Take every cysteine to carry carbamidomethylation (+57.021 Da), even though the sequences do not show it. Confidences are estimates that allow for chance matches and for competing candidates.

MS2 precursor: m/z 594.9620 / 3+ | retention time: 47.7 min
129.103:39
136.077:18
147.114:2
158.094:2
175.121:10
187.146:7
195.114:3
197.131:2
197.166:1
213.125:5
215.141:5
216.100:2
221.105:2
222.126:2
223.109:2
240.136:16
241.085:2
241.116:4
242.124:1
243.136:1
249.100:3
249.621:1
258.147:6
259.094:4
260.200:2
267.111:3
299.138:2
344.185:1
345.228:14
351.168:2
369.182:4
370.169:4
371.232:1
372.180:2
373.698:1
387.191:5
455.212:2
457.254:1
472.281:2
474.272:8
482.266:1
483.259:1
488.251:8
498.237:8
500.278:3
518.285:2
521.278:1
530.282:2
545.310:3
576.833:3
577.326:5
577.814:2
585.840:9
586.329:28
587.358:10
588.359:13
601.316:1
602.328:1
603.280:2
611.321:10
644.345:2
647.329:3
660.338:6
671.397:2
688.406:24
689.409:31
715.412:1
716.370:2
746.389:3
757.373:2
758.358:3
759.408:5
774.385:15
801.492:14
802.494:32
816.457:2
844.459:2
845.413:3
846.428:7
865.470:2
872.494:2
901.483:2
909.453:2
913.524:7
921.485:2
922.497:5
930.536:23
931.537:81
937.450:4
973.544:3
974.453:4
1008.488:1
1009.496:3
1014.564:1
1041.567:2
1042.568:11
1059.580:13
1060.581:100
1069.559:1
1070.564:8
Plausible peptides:
  PREDIYYAQEEELK	highly likely, 90%
Elemental formula: C79H119N19O28
Theoretical neutral mass: 1781.8472 Da
Backbone bonds with an ion: 9 of 13
Measured neutral mass: 1781.864 Da
Matched peaks: 129.103 (y1-H2O), 136.077 (Imm-Y), 147.114 (y1), 249.621 (b4 2+), 260.200 (y2), 371.232 (y3-H2O), 498.237 (b4), 500.278 (y4-H2O), 518.285 (y4), 611.321 (b5), 647.329 (y5), 746.389 (a6), 757.373 (y6-H2O), 758.358 (y6-NH3), 774.385 (b6), 846.428 (y7), 909.453 (a7), 937.450 (b7), 1008.488 (b8), 1009.496 (y8)

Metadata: The protein sample was treated with trypsin for digestion. The spectra come from Orbitrap Fusion Lumos, and fragmentation was by HCD.